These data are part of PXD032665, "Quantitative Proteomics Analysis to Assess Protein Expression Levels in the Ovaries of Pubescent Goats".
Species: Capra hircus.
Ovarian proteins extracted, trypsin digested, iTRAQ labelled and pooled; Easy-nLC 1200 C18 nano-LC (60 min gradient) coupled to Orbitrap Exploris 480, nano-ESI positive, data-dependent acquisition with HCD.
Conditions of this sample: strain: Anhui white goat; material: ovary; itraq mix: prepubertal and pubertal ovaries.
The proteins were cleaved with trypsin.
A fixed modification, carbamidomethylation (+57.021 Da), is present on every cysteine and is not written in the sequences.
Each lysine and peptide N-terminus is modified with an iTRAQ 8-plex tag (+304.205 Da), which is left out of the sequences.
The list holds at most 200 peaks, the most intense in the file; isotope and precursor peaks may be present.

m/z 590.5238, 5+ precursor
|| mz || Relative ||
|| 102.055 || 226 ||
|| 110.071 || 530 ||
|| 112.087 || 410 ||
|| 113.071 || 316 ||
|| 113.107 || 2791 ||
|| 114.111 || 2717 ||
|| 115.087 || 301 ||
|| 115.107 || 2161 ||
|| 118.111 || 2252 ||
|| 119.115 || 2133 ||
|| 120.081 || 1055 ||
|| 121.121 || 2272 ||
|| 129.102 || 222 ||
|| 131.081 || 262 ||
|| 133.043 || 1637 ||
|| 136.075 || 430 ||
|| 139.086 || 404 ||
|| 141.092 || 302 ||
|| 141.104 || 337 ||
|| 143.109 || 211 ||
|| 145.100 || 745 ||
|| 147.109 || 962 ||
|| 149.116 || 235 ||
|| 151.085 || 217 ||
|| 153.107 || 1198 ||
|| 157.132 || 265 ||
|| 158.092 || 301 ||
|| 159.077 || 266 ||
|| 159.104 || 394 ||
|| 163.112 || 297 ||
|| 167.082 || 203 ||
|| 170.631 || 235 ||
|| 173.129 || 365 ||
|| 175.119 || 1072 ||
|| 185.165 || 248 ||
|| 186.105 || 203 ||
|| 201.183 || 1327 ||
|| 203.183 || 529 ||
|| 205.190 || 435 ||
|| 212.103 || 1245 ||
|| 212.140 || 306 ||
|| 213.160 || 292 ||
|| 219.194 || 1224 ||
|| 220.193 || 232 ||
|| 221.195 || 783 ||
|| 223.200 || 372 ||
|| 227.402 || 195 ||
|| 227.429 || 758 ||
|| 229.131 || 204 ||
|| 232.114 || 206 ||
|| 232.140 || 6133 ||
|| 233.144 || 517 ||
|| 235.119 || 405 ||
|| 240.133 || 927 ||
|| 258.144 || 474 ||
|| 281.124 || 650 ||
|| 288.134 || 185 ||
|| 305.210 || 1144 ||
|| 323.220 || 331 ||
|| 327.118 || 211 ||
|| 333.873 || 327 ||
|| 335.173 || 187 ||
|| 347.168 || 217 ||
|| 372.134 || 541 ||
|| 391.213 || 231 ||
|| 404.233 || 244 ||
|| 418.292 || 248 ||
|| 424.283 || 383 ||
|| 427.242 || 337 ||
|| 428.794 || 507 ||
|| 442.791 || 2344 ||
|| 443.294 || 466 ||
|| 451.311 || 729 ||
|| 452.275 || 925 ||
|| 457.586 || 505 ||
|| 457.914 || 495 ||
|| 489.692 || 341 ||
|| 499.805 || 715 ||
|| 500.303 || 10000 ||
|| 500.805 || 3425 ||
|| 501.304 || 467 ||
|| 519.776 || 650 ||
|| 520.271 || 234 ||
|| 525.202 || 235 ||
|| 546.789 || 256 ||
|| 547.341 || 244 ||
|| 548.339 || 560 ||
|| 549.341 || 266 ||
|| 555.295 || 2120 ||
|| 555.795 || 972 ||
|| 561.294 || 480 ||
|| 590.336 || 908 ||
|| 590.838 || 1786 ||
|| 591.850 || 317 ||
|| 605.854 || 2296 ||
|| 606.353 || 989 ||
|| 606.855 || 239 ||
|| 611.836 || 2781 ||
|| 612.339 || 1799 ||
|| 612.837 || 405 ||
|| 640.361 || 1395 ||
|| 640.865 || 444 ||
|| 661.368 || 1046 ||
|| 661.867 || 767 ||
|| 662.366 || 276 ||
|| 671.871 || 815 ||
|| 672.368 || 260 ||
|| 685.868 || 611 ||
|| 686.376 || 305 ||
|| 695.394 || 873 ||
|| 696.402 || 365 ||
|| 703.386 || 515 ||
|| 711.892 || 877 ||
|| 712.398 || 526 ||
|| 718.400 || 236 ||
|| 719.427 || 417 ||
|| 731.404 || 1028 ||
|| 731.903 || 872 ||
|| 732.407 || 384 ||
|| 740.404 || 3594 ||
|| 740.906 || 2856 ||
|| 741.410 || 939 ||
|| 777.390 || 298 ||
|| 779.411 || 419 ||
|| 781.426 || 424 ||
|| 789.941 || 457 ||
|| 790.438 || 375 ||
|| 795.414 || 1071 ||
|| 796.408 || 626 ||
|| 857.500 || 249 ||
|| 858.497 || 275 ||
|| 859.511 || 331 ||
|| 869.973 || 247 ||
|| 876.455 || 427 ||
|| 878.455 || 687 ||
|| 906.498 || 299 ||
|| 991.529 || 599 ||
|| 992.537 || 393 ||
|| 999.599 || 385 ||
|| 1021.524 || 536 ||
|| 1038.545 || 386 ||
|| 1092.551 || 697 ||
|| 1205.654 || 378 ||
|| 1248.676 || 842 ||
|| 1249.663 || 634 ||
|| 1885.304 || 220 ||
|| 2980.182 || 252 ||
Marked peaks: 110.071 (imm. H) | 112.087 (imm. R-NH3) | 113.107 (reporter ion) | 114.111 (reporter ion) | 115.107 (reporter ion) | 118.111 (reporter ion) | 119.115 (reporter ion) | 121.121 (reporter ion) | 131.081 (int GT-CO) | 133.043 (imm. C(cam)) | 158.092 (y1-NH3) | 159.077 (int GT) | 175.119 (y1) | 185.165 (int VL-CO) | 212.103 (int PN) | 213.160 (int VL) | 232.140 (y2) | 233.144 (y2 iso1) | 235.119 (int PH) | 240.133 (int VGT-H2O) | 258.144 (int VGT) | 305.210 (whole tag) | 347.168 (y3) | 372.134 (int PNC) | 424.283 (a1) | 442.791 (b2(2+)) | 443.294 (b2(2+) iso1) | 452.275 (b1) | 500.303 (b3(2+)) | 500.805 (b3(2+) iso1) | 501.304 (b3(2+) iso2) | 519.776 (y9(2+)) | 546.789 (y10-NH3(2+)) | 555.295 (y10(2+)) | 555.795 (y10(2+) iso1) | 561.294 (y5) | 605.854 (b5(2+)) | 606.353 (b5(2+) iso1) | 606.855 (b5(2+) iso2) | 611.836 (y11(2+)) | 612.339 (y11(2+) iso1) | 612.837 (y11(2+) iso2) | 661.368 (y12(2+)) | 661.867 (y12(2+) iso1) | 662.366 (y12(2+) iso2) | 685.868 (b6(2+)) | 686.376 (b6(2+) iso1) | 703.386 (y13-NH3(2+)) | 711.892 (y13(2+)) | 712.398 (y13(2+) iso1) | 731.404 (y14-H2O(2+)) | 731.903 (y14-H2O(2+) iso1) | 732.407 (y14-H2O(2+) iso2) | 740.404 (y14(2+)) | 740.906 (y14(2+) iso1) | 741.410 (y14(2+) iso2) | 777.390 (y7-H2O) | 781.426 (y15-NH3(2+)) | 789.941 (y15(2+)) | 790.438 (y15(2+) iso1) | 795.414 (y7) | 906.498 (b19(3+)) | 999.599 (b3) | 1021.524 (y9-NH3) | 1038.545 (y9) | 1092.551 (y10-NH3) | 1205.654 (y11-NH3)
Call: FKDPNCVGTVLASRPHTLDGR (secure, 99%)
Formula: C114[13C]14H210N38[15N]2O37S
Share of listed intensity explained: 69%
Bonds covered: 16 of 20
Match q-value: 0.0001